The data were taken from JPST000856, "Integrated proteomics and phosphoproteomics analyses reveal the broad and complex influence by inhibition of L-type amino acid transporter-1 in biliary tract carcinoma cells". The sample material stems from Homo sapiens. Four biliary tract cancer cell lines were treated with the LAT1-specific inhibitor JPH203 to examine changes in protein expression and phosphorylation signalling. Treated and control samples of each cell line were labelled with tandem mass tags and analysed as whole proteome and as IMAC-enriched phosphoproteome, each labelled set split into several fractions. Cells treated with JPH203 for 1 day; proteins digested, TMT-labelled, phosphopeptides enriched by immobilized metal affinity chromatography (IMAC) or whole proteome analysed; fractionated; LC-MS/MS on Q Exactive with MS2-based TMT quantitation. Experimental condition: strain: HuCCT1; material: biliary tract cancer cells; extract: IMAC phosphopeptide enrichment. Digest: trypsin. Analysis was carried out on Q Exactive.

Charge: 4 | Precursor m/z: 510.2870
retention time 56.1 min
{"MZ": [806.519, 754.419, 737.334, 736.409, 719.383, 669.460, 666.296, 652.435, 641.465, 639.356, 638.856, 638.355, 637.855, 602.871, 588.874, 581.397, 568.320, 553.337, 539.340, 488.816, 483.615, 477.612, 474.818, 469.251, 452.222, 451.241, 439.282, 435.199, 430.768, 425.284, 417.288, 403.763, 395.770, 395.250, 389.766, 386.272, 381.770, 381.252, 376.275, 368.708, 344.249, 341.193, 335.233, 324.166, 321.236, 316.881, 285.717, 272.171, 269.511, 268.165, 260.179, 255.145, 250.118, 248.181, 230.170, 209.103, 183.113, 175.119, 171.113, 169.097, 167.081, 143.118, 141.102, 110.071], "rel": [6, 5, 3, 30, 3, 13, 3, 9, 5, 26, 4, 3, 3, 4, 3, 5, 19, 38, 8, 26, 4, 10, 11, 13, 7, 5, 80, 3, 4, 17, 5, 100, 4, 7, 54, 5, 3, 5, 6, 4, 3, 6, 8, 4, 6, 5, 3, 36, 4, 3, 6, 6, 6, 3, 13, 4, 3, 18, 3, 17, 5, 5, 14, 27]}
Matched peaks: y1 +R = 175.119; y2 +P = 272.171; y5 +VQS[Phospho] = 666.296; y6 +A = 737.334; b1 +[TMT6plex]-R = 386.272; b4 +IVA = 669.460; b4²⁺ = 335.233; b5 +H = 806.519; b5²⁺ = 403.763; b5³⁺ = 269.511; b6²⁺ +A = 439.282; b7²⁺ +V = 488.816; b8²⁺ +E = 553.337; b9²⁺ +V = 602.871; y2-NH3 = 255.145; y3-H3PO4 = 341.193; y4-H3PO4 = 469.251; y5-H3PO4 = 568.320; y6-H3PO4 = 639.356; y7-H3PO4 = 736.409; y7-H3PO4²⁺ = 368.708; b3-NH3 = 581.397; b4-NH3 = 652.435; b5-NH3²⁺ = 395.250; b6-NH3²⁺ = 430.768; a4 = 641.465; PA-CO internal = 141.102; VA-CO internal = 143.118; PA internal = 169.097; VA internal = 171.113; AH internal = 209.103; VPA internal = 268.165; immonium H = 110.071; cleaved tag = 230.170
Top hit: [TMT6plex]-RIVAHAVEVPAVQS[Phospho]PR (confidence 0.99)
Share of listed intensity explained: 73%
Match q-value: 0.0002
Residues the ladder does not order: I2-A4, V12-S14